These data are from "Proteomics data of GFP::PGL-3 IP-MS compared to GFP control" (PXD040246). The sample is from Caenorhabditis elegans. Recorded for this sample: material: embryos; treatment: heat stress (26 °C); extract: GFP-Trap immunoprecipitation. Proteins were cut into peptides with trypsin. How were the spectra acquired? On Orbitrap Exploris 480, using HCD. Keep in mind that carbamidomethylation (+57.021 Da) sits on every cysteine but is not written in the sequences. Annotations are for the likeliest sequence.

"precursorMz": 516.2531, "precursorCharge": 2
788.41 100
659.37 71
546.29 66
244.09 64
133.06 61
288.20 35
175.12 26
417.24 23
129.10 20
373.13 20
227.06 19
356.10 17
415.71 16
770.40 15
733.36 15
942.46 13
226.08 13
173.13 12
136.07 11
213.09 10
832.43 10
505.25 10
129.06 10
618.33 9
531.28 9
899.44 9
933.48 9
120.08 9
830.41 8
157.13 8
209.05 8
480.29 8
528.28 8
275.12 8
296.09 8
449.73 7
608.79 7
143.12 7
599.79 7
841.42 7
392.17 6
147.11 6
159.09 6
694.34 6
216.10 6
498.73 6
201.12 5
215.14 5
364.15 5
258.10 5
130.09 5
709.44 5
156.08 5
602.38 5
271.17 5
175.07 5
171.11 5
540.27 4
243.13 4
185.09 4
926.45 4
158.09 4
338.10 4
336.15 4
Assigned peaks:
175.12	y1
288.20	y2
417.24	y3
546.29	y4
659.37	y5
788.41	y6
244.09	b2
373.13	b3
158.09	y1-NH3
271.17	y2-NH3
528.28	y4-H2O
770.40	y6-H2O
899.44	y7-NH3
449.73	y7-H2O++
226.08	b2-H2O
227.06	b2-NH3
356.10	b3-NH3
216.10	a2
215.14	int(EI-CO)
243.13	int(EI)
Candidate sequences:
1. DQEIEELR (confidence 0.99)
Molecular formula: C42H70N12O18
Monoisotopic mass: 1030.4931 Da
Precursor error: -1.4 ppm
Backbone bonds with an ion: 6 of 7
Protein: EEA1 (eea-1, G5ED80)
Protein's organism: Caenorhabditis elegans
Precursor neutral mass: 1030.492 Da